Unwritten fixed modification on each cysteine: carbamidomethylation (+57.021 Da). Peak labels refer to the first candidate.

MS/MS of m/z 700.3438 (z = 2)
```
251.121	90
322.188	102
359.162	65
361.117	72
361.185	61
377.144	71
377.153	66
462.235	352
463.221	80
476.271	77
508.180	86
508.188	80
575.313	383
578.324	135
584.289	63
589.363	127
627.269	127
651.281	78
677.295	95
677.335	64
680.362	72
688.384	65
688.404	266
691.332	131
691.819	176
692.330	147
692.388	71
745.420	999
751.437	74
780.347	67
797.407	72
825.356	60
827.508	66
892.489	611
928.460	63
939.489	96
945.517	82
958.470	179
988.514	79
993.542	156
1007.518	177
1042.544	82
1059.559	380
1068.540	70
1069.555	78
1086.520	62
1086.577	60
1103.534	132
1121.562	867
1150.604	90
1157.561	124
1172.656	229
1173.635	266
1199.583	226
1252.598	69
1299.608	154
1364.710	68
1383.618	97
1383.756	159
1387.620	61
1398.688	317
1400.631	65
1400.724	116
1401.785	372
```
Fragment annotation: 361.185 [y3], 462.235 [y4], 575.313 [y5], 688.404 [y6], 745.420 [y7], 892.489 [y8], 1007.518 [y9], 1121.562 [y10], 1252.598 [y11], 508.188 [b4], 825.356 [b7], 1103.534 [y10-H2O], 251.121 [a2], 691.332 [p-H2O++], 691.819 [p-NH3++], 361.117 [internal-MND], 377.144 [internal-NDF]
Possible peptides:
- FMNDFGLITARD (99%)
Molecular formula: C62H94N16O19S; Theoretical neutral mass: 1398.6602 Da; Share of listed intensity explained: 45%; Bonds covered: 9 of 11; Peptide ends: one end was not made by the enzyme; Order not fixed by the main ion series: A10-D12

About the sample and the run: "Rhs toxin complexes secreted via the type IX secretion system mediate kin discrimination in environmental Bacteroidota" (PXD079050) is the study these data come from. Organism of origin: Chryseobacterium nematophagum. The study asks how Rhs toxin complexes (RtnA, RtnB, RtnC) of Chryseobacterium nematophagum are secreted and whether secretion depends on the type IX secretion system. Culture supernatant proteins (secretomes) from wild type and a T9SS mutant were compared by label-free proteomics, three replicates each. Sample conditions: material: culture supernatant (secreted proteins); time: overnight culture; extract: TCA precipitation. Proteolysis was carried out with trypsin. Analysis was carried out on timsTOF HT.